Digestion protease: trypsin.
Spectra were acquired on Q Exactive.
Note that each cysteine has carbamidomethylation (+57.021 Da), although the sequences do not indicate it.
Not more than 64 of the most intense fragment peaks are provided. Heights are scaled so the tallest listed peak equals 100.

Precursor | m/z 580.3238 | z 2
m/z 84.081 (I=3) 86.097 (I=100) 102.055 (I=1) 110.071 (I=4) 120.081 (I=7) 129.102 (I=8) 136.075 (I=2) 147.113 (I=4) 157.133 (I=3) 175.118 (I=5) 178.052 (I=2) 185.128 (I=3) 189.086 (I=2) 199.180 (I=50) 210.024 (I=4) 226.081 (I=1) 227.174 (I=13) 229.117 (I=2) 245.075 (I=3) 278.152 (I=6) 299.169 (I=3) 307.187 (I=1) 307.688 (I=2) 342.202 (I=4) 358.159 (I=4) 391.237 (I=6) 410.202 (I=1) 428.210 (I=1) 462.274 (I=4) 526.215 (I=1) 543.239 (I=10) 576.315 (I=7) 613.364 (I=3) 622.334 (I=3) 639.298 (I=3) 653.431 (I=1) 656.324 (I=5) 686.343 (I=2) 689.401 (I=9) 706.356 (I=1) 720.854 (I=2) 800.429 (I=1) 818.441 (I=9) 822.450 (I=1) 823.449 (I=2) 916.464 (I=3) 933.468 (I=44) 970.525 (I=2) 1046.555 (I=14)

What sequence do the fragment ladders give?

The neutral mass calculated from the precursor m/z 580.3238 and charge 2+ is 1158.633 Da.

y ions: C-terminus first, starting mass water plus a proton (19.018):
y1 147.113: +128.095 = K
y2 278.152: +131.039 = M
y3 391.237: +113.085 = L/I
y4 462.274: +71.037 = A
y5 576.315: +114.041 = N
y6 689.401: +113.086 = L/I
y7 818.441: +129.040 = E
y8 933.468: +115.027 = D
y9 1046.555: +113.087 = L/I
Difference between MH+ and the last y ion: 113.09 = L/I

In the b series, reading runs from the N-terminus and begins at a proton (1.007):
b2 227.174: +226.167 = tentatively L/I + L/I
b3 342.202: +115.028 = D

This spectrum was matched to ILDELNALMK, which has a computed mass of 1158.632 Da. Caveat: nothing in these steps tells L from I.

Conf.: secure
Matched peaks: 147.11 [y1 +K], 278.15 [y2 +M], 391.24 [y3 +L], 462.27 [y4 +A], 576.32 [y5 +N], 689.40 [y6 +L], 818.44 [y7 +E], 933.47 [y8 +D], 1046.56 [y9 +L], 227.17 [b2 +IL], 342.20 [b3 +D], 129.10 [y1-H2O], 800.43 [y7-H2O], 199.18 [a2], 157.13 [int(AL-CO)], 185.13 [int(AL)], 229.12 [int(LD)], 245.08 [int(DE)], 299.17 [int(LNA)], 358.16 [int(LDE)], 428.21 [int(ELNA)], 84.08 [K-NH3 immonium], 86.10 [L/I immonium], 102.06 [E immonium]